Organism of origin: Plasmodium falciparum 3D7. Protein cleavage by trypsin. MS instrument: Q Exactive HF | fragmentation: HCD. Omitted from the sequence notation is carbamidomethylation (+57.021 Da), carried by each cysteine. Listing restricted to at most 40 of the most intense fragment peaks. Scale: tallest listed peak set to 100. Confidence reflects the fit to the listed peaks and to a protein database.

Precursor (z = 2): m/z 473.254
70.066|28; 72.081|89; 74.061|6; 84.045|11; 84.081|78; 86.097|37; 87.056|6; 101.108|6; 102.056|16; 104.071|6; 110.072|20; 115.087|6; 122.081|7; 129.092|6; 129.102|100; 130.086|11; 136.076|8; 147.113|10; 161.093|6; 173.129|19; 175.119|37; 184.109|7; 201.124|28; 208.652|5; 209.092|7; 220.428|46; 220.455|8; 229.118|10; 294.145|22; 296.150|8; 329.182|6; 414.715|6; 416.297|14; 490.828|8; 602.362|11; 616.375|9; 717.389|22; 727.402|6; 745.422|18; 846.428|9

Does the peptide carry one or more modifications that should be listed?
Nope.

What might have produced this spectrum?
VEDADLKR, probability 0.99

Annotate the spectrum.
immonium V at 72.081, immonium E-H2O at 84.045, immonium K-NH3 at 84.081, immonium L/I at 86.097, immonium K at 101.108, immonium E at 102.056, y1 at 175.119, a2 at 201.124, b2 at 229.118, y7-H2O++ at 414.715, y3 at 416.297, y5 at 602.362, y6 at 717.389, y7 at 846.428